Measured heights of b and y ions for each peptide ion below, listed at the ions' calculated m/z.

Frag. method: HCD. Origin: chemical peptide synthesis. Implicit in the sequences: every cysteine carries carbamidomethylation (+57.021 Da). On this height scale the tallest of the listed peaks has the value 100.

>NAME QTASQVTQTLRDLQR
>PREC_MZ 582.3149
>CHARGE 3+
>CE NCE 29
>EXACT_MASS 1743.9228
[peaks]
ion at 175.119, 12 (y1)
ion at 230.114, 5 (b2)
ion at 388.183, 3 (b4)
ion at 416.262, 11 (y3)
ion at 451.264, 3 (y7++)
ion at 515.294, 4 (y8++)
ion at 565.817, 63 (y9++)
ion at 615.352, 100 (y10++)
ion at 679.381, 43 (y11++)
ion at 722.897, 39 (y12++)
ion at 758.416, 59 (y13++)
ion at 808.939, 19 (y14++)

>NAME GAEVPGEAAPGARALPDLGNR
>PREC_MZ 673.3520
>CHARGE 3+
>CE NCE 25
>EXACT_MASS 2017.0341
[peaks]
ion at 129.066, 9 (b2)
ion at 175.119, 1 (y1)
ion at 258.108, 31 (b3)
ion at 336.177, 1 (y6++)
ion at 346.183, 1 (y3)
ion at 357.177, 11 (b4)
ion at 454.230, 1 (b5)
ion at 459.267, 4 (y4)
ion at 511.251, 1 (b6)
ion at 618.844, 3 (y12++)
ion at 640.294, 1 (b7)
ion at 654.363, 2 (y13++)
ion at 671.347, 1 (y6)
ion at 689.881, 3 (y14++)
ion at 711.331, 1 (b8)
ion at 754.402, 1 (y15++)
ion at 782.368, 1 (b9)
ion at 782.913, 5 (y16++)
ion at 831.440, 100 (y17++)
ion at 880.974, 2 (y18++)
ion at 945.495, 1 (y19++)

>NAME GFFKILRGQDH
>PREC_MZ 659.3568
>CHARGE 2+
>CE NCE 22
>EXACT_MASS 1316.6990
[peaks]
ion at 156.077, 95 (y1)
ion at 271.104, 13 (y2)
ion at 456.184, 13 (y4)
ion at 483.778, 24 (y8++)
ion at 557.312, 52 (y9++)
ion at 581.822, 47 (b10++)
ion at 593.345, 26 (b5)
ion at 612.285, 18 (y5)
ion at 725.369, 33 (y6)
ion at 838.453, 35 (y7)
ion at 1047.610, 14 (b9)
ion at 1162.637, 100 (b10)

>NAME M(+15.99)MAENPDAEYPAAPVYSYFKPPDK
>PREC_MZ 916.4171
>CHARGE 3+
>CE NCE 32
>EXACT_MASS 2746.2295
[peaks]
ion at 279.083, 25 (b2)
ion at 350.120, 15 (b3)
ion at 359.193, 16 (y3)
ion at 456.245, 100 (y4)
ion at 479.163, 15 (b4)
ion at 584.340, 26 (y5)
ion at 593.206, 21 (b5)
ion at 670.848, 21 (y11++)
ion at 706.366, 12 (y12++)
ion at 790.411, 14 (y14++)
ion at 894.472, 13 (y7)
ion at 981.504, 20 (y8)
ion at 1005.365, 21 (b9)
ion at 1144.567, 23 (y9)
ion at 1168.429, 23 (b10)
ion at 1340.688, 60 (y11)
ion at 1579.816, 27 (y14)